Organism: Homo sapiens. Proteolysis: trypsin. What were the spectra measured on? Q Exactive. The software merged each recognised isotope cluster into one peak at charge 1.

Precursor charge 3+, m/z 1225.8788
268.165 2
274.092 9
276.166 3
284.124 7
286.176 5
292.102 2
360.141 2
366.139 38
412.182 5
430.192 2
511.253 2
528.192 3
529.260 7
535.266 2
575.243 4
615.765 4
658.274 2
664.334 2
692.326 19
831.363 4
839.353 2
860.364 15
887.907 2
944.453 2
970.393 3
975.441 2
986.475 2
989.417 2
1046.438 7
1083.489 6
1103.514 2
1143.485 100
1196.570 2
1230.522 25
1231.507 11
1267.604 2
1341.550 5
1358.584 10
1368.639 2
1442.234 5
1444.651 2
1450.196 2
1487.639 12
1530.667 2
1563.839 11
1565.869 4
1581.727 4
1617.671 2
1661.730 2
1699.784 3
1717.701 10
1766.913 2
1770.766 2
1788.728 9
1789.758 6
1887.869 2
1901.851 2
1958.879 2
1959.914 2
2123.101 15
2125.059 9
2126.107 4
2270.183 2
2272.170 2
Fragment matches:
mz,ion
276.166,y2+ +TR
535.266,y4+ +C[+57.0215]V
860.364,y8+
989.417,y9+ +E
1046.438,y10+ +G
1143.485,y11+ +P
1230.522,y12+ +S
615.765,y12++
1358.584,y13+ +Q
1487.639,y14+ +E
1717.701,y16+ +TE
1788.728,y17+ +A
1901.851,y18+ +L
430.192,b4+
529.260,b5+ +V
692.326,b6+ +Y
975.441,b9+ +PGE
1103.514,b10+ +Q
1530.667,b13+ +YTY
1661.730,b14+ +M
831.363,b14++
887.907,b15++ +L
1887.869,b16+ +L
944.453,b16++
1341.550,y13-NH3+
1770.766,y17-H2O+
412.182,b4-H2O+
511.253,b5-H2O+
664.334,a6+
268.165,internal LAT-H2O
284.124,internal PGE
286.176,internal LAT
360.141,internal TEE
575.243,internal PGEQY
Top candidate: ADDKVYPGEQYTYMLLATEEQSPGEGD[-18.0106]GNC[+57.0215]VTR
Match confidence: 85%
Not ruled out: none found
Modified residues: dehydration on D27 and carbamidomethylation on C30
Chemical formula: C156H235N41O58S2
Mass error: +0.1 ppm
Share of listed intensity explained: 64%
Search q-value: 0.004
Species: Homo sapiens
Order taken from the database: A1-K4, P7-E9, Y11-Y13, T18-E19, G26-N29, C30-V31, T32-R33